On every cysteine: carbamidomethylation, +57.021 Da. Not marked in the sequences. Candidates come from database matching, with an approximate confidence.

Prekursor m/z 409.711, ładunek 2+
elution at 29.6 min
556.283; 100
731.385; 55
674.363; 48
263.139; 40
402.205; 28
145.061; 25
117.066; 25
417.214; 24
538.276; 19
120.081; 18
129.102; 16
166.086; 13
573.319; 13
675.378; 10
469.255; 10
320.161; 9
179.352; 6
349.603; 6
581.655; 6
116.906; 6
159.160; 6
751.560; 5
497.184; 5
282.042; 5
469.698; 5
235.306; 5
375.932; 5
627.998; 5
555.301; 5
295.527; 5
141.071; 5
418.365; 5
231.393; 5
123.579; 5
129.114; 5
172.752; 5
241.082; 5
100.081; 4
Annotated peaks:
166.086: y1
263.139: y2
320.161: y3
417.214: y4
573.319: y5
674.363: y6
731.385: y7
145.061: b2
402.205: b4
556.283: b6
538.276: b6-18
117.066: a2
120.081: imm(F)
129.114: imm(R)
Peptide candidates:
1. SGTRPGPF: 99%
Modified residues: none
Calculated monoisotopic mass: 817.4083 Da
Species: Homo sapiens
Observed mass: 817.407 Da

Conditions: Sample origin: Homo sapiens. Fragmentation was carried out by HCD.